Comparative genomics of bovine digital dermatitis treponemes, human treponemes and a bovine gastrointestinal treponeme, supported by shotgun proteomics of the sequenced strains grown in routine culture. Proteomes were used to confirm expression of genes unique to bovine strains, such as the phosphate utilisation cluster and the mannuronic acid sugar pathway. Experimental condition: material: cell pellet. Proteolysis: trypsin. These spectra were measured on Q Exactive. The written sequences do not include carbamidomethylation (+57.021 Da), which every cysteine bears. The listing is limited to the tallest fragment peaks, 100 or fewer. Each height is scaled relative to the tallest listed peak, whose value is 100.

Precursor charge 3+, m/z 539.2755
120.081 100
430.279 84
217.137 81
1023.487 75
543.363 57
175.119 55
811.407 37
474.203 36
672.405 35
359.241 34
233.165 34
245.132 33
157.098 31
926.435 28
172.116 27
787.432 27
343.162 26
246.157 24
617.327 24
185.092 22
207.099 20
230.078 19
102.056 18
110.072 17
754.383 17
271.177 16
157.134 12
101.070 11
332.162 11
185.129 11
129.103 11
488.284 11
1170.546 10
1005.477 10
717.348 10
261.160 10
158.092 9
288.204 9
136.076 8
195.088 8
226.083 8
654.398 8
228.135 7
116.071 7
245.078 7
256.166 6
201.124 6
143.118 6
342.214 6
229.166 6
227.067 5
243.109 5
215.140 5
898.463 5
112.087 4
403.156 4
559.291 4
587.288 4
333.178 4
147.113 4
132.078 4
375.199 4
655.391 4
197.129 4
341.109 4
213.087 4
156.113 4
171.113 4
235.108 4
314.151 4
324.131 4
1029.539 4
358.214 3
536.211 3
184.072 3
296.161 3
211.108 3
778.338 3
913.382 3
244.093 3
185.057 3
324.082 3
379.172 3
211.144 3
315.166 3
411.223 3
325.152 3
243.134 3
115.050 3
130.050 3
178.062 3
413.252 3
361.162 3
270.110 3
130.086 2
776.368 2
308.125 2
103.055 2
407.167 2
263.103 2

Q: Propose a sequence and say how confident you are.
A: MINDLNQDELAAIR
ID confidence: 99%

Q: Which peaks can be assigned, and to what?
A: y4 (430.279), a2 (217.137), y5 (543.363), y1 (175.119), b4 (474.203), y6 (672.405), y3 (359.241), b2 (245.132), y7 (787.432), internal-IND (343.162), E immonium (102.056), y2-17 (271.177), Q immonium (101.070), y1-17 (158.092), y2 (288.204), y6-18 (654.398), internal-LAA (256.166), y3-17 (342.214), y8-17 (898.463), R-17 immonium (112.087), a5 (559.291), b5 (587.288), y9 (1029.539), y4-17 (413.252)
Looks chimeric with: SPFLFPDGHELEAR/3 at m/z 538.94, with b2 (185.092), y2 (246.157), b3 (332.162), y3 (375.199), y4 (488.284), y5 (617.327), y6 (754.383), y7 (811.407), y8 (926.435), y9 (1023.487)